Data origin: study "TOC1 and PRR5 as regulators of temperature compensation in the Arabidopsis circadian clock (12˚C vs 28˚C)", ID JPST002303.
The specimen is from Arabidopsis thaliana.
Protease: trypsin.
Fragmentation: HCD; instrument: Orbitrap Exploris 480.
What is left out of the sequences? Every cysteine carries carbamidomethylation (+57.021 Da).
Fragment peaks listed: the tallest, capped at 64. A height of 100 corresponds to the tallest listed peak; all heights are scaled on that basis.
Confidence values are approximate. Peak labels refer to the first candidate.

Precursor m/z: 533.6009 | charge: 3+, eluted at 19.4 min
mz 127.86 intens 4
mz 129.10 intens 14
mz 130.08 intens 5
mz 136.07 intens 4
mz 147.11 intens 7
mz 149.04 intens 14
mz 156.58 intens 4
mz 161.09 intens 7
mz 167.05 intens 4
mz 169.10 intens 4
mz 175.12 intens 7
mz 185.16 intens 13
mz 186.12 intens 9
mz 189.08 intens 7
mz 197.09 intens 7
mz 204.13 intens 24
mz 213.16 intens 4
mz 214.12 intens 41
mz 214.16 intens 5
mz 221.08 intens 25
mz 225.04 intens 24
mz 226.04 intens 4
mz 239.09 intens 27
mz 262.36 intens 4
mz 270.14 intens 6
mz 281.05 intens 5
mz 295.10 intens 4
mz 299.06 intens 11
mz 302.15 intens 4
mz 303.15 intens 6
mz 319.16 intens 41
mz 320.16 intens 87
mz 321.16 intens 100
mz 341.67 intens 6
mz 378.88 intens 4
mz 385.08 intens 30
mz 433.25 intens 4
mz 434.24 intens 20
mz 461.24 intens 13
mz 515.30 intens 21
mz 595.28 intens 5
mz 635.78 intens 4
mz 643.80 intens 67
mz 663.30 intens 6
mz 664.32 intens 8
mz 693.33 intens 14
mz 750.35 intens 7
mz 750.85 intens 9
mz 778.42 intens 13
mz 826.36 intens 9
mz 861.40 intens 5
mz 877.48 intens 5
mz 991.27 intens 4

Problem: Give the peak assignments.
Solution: 175.12 is y1+ +R, 461.24 is y4+ +AQS, 663.30 is y6+ +SD, 861.40 is y8+ +TP, 595.28 is y11++ +GRD, 643.80 is y12++ +P, 693.33 is y13++ +V, 750.35 is y14++ +N, 214.12 is b2+ +VN, 197.09 is b2-NH3+, 186.12 is a2+, 750.85 is y14++ isotope

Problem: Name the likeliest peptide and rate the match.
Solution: VNVPGRDTPSDAQSR
Probability: 99%
Could also be: nothing close